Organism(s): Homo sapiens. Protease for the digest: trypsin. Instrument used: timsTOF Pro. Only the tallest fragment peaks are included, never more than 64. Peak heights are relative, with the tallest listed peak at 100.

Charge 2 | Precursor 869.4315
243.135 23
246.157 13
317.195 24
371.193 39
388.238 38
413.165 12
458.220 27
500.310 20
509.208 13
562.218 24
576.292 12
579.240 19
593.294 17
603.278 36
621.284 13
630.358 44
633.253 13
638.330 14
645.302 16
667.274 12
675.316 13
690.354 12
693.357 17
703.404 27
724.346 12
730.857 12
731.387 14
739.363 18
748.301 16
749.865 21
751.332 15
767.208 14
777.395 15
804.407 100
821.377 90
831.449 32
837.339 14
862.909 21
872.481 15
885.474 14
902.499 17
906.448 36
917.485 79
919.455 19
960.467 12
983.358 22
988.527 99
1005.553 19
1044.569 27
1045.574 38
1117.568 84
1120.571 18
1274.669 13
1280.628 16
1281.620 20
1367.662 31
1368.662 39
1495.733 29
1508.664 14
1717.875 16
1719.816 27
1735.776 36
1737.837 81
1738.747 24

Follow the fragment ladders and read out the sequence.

Precursor neutral mass is 1736.848 Da (m/z 869.4315, charge state 2+).

With water plus a proton (19.018) as the starting point, the y ladder from the C-terminus reads:
y2 246.157: +227.139 = a mass that would fit A + R, or L/I + N, or Q + V
y3 317.195: +71.038 = A
y4 388.238: +71.043 = A
y6 630.358: +242.120 = a mass that would fit E + L/I, or K + N, or N + Q
y7 804.407: +174.049 = C(+71.04)
y8 917.485: +113.078 = L/I
y9 988.527: +71.042 = A
y10 1117.568: +129.041 = E
y11 1280.628: +163.060 = Y
y12 1367.662: +87.034 = S
y13 1495.733: +128.071 = Q
From the last y ion to the whole peptide (MH+): 242.12 = a mass that would fit E + L/I, or K + N

b series, read from the N-terminus, beginning at a proton (1.007):
b2 243.135: +242.128 = a mass that would fit E + L/I, or K + N
b3 371.193: +128.058 = Q
b4 458.220: +87.027 = S
b5 621.284: +163.064 = Y
b7 821.377: +200.093 = a mass that would fit A + E

These steps get as far as [gap 242.128]QSYEALC(pam)[gap 242.120]AA[gap 227.139], leaving the gaps open. Any L could be I.

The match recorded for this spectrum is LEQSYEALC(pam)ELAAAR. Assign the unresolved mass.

LE weighs 242.127, for the gap of 242.128.
EL weighs 242.127, for the gap of 242.120.
AR weighs 227.138, for the gap of 227.139.
The whole peptide comes to 1736.840 Da, against 1736.848 measured.

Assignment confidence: 0.99
Ions assigned: [(243.135, "b2"), (246.157, "y2"), (317.195, "y3"), (371.193, "b3"), (388.238, "y4"), (458.220, "b4"), (593.294, "a5"), (603.278, "b5-H2O"), (621.284, "b5"), (630.358, "y6"), (675.316, "y12-H2O^2+"), (739.363, "y13-H2O^2+"), (804.407, "y7"), (821.377, "b7"), (917.485, "y8"), (988.527, "y9"), (1117.568, "y10"), (1280.628, "y11"), (1367.662, "y12"), (1368.662, "y12 iso1"), (1495.733, "y13")]
Another precursor seems to contribute: GFMETEAAAQESLGLGK (2+), giving y7 703.404, y9 902.499, y11 1044.569, y13 1274.669